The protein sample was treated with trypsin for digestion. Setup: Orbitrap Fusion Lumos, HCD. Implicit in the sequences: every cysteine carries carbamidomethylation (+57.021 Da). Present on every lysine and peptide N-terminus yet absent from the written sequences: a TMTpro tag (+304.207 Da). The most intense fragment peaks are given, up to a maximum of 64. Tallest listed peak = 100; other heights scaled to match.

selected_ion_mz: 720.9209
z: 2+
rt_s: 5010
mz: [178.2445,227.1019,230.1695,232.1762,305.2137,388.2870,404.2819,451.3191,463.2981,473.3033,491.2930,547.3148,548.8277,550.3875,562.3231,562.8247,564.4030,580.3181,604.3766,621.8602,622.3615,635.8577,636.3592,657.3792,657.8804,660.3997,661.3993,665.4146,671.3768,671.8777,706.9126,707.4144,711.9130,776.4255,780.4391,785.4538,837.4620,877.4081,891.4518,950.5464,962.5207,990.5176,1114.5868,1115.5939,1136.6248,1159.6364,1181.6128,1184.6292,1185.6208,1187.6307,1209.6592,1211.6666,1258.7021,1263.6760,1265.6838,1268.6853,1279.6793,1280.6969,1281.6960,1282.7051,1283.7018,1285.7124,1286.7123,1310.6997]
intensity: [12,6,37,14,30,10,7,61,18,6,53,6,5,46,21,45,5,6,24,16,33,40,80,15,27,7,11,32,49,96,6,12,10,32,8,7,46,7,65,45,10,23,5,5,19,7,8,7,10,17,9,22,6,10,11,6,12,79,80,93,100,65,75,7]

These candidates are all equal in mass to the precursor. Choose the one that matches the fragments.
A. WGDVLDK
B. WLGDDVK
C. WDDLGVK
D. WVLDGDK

The answer is B.

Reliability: confident
Assigned peaks: 891.4518 [b5] | 451.3191 [y1] | 491.2930 [b1] | 550.3875 [y2] | 837.4620 [y5] | 950.5464 [y6] | 665.4146 [y3] | 776.4255 [b4] | 305.2137 [intact tag] | 604.3766 [b2] | 990.5176 [b6] | 463.2981 [a1] | 661.3993 [b3] | 711.9130 [precursor-H2O 2+] | 962.5207 [a6] | 780.4391 [y4]